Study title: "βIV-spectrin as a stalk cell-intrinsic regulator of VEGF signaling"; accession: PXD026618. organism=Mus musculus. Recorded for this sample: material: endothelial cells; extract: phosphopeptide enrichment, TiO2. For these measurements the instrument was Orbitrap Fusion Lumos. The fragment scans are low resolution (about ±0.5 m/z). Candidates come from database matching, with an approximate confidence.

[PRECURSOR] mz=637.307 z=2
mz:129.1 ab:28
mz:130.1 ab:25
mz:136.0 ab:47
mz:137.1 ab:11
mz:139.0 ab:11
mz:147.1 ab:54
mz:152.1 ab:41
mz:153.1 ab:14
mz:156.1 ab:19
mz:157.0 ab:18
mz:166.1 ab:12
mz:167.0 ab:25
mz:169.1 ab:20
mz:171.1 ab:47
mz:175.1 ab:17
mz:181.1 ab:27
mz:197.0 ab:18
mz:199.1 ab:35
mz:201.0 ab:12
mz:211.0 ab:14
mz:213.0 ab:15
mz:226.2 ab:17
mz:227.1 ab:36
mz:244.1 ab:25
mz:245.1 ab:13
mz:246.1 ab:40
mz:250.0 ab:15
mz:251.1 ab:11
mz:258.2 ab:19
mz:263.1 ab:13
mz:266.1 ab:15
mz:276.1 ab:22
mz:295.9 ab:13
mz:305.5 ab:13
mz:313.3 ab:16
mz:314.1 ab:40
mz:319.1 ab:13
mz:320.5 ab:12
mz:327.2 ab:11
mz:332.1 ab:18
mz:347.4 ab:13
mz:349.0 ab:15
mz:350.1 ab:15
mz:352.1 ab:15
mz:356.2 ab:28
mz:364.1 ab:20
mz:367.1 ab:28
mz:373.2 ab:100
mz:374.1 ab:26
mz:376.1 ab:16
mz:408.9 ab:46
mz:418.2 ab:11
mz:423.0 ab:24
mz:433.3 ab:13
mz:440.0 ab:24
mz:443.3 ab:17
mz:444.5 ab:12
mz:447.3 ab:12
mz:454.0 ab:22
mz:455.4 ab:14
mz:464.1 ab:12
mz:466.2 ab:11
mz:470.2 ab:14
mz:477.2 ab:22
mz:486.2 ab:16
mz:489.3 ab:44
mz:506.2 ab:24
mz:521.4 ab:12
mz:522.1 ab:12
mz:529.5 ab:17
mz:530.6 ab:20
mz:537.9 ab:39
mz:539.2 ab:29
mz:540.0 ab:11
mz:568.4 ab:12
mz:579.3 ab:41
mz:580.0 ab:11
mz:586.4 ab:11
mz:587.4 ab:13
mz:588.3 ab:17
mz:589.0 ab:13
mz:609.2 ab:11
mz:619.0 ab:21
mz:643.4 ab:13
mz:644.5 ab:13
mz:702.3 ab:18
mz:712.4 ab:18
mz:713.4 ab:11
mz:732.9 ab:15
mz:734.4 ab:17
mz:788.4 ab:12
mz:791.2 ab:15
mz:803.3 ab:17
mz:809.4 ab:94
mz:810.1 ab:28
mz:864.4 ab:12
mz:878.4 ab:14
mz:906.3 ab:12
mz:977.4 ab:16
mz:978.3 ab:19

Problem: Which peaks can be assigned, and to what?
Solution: 373.2 -> y3; 809.4 -> y7; 147.1 -> y1; 171.1 -> a2; 199.1 -> b2; 129.1 -> y1-H2O; 367.1 -> b4-H3PO4; 181.1 -> b2-H2O; 374.1 -> y3 M+1; 276.1 -> y2; 712.4 -> y6; 803.3 -> b8-H3PO4; 486.2 -> y4; 878.4 -> y8-H3PO4; 788.4 -> b7; 713.4 -> y6 M+1

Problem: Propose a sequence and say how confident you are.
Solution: TPVS[Phospho]PPELPEK, almost certain

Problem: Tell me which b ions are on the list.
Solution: b2 and b7.

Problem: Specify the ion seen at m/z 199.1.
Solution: It is b2 at m/z 199.1: the first 2 residues (TP), charge 1+.

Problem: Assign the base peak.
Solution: m/z 373.2 is assigned as y3, that is, the last 3 residues (PEK), charge 1+.

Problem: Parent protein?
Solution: EEF1A lysine methyltransferase 4 (Eef1akmt4, P0DPE0), residues 6 to 16; number of other genes with the same peptide: 1.